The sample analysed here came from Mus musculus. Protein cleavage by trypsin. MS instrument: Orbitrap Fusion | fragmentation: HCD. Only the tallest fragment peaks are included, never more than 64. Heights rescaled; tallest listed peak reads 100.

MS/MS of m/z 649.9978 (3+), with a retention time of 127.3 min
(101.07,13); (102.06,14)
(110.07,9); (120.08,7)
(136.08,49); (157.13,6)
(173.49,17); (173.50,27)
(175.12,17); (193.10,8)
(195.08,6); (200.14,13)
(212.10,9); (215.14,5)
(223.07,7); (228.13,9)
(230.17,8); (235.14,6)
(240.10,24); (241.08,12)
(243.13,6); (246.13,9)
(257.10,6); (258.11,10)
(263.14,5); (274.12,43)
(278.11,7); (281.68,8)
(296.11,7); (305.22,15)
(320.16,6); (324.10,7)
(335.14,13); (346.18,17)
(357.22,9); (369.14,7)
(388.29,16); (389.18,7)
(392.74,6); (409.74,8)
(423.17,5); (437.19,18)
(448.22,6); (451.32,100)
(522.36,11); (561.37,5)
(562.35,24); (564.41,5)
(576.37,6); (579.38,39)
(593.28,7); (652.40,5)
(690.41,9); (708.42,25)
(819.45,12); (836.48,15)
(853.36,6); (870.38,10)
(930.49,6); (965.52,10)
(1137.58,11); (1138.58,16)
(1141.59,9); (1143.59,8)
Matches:
#1 LC(cam)YVGYNIEQEQK(tmtpro), 99%
Mods: carbamidomethylation on C2 and a TMTpro tag on K13
Error: -0.9 ppm
Cleavages seen: 9 of 12
Order not shown by the fragments: L1-C2, V4-G5, Y6-N7
Interpreted peaks: 101.07 immonium Q; 102.06 immonium E; 136.08 immonium Y; 200.14 NI-28 internal; 215.14 IE-28 internal; 228.13 NI internal; 235.14 YV-28 internal; 240.10 EQ-18 internal; 243.13 IE internal; 246.13 a2; 258.11 EQ internal; 263.14 YV internal; 274.12 b2; 278.11 YN internal; 281.68 y2-17(2+); 296.11 C(cam)Y-28 internal; 305.22 tag ion; 320.16 YVG internal; 324.10 C(cam)Y internal; 335.14 GYN internal; 409.74 y4-18(2+); 423.17 C(cam)YV internal; 437.19 b3; 448.22 GYNI internal; 451.32 y1; 561.37 y2-18; 562.35 y2-17; 579.38 y2; 593.28 b5; 690.41 y3-18; 708.42 y3; 819.45 y4-17; 836.48 y4; 853.36 b7-17; 870.38 b7; 965.52 y5